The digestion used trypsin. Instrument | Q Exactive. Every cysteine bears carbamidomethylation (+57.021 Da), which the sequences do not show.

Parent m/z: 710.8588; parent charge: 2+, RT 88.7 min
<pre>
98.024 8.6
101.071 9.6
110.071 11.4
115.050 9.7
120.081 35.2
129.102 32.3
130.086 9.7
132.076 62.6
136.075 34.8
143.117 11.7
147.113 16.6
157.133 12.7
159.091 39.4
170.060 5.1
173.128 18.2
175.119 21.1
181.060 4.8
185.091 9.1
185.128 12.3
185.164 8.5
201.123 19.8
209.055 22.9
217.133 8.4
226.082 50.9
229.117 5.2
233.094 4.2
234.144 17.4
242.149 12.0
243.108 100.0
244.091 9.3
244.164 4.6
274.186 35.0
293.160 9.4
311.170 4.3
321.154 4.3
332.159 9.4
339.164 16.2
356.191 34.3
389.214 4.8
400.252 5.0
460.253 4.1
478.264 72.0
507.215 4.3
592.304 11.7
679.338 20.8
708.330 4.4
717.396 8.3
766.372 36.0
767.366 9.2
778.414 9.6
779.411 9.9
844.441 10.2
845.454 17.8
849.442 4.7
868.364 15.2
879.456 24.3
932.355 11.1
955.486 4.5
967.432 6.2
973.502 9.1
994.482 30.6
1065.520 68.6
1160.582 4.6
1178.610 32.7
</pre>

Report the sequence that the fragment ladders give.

Precursor neutral mass is 1419.703 Da (m/z 710.8588, charge state 2+).

y series (read from the C-terminus; start 19.018, water plus a proton):
y1 147.113: +128.095 = K
y2 234.144: +87.031 = S
y4 478.264: +244.120 = a gap that could be F + P, or L/I + M
y5 592.304: +114.040 = N
y6 679.338: +87.034 = S
y7 766.372: +87.034 = S
y8 879.456: +113.084 = L/I
y9 994.482: +115.026 = D
y10 1065.520: +71.038 = A
y11 1178.610: +113.090 = L/I
Subtract the last y ion from the whole peptide (MH+): 242.10 = a gap that could be N + Q

We read the b series from the N-terminus, starting from a proton (1.007):
b2 243.108: +242.101 = a gap that could be N + Q
b3 356.191: +113.083 = L/I

These steps get as far as <242.101>LADLSSN<244.120>SK, leaving the gaps open. L stands for leucine or isoleucine, which have the same mass.

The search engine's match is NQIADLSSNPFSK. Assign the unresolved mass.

242.101 = NQ (calculated 242.102)
244.120 = PF (calculated 244.121)
The whole peptide comes to 1419.699 Da, against 1419.703 measured.

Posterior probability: 99%
Explained peaks: 101.07: Imm-Q, 120.08: Imm-F, 129.10: y1-H2O, 130.09: y1-NH3, 147.11: y1, 157.13: int. IA-CO, 173.13: int. LS-CO, 185.13: int. IA, 201.12: int. LS, 226.08: b2-NH3, 229.12: int. DL, 234.14: y2, 242.15: int. QI, 243.11: b2, 332.16: int. PFS, 339.16: b3-NH3, 356.19: b3, 460.25: y4-H2O, 478.26: y4, 592.30: y5, 679.34: y6, 766.37: y7, 879.46: y8, 994.48: y9, 1065.52: y10, 1160.58: y11-H2O, 1178.61: y11